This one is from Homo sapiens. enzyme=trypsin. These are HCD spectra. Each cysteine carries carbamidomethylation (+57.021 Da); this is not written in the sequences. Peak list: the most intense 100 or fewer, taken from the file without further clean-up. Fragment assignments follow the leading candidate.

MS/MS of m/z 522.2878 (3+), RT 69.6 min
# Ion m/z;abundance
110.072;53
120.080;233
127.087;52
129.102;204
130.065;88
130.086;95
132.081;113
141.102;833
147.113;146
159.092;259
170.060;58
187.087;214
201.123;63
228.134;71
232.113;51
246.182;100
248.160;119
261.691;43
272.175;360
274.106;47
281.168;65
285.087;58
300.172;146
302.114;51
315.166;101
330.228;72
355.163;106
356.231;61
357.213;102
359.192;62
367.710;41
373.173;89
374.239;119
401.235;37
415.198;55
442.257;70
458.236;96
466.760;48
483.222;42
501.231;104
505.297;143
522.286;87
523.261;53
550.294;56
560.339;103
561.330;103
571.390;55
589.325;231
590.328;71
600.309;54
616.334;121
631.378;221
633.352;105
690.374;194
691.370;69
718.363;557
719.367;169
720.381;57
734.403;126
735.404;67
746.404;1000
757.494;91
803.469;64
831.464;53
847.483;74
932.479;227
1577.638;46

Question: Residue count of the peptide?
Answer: Residue count: 13.

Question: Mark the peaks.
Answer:
- 120.080: b2-NH3++
- 129.102: y1-H2O+
- 130.086: y1-NH3+
- 147.113: y1+
- 159.092: imm W
- 248.160: y2+
- 359.192: y7-NH3++
- 367.710: y7++
- 442.257: b3+
- 458.236: b7-NH3++
- 466.760: b7++
- 505.297: y5+
- 522.286: prec+++
- 550.294: b9-H2O++
- 561.330: a4+
- 589.325: b4+
- 590.328: b4+ isotope
- 616.334: y6-NH3+
- 633.352: y6+
- 690.374: a5+
- 718.363: b5+
- 719.367: b5+ isotope
- 734.403: y7+
- 735.404: y7+ isotope
- 831.464: b6+
- 847.483: y8+

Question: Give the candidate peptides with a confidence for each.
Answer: RVWFELTQGSITK
Confidence: confident, 99%

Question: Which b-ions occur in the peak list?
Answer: b3, b4, b5, b6 and b7.

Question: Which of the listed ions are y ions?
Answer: y1, y2, y5, y6, y7 and y8.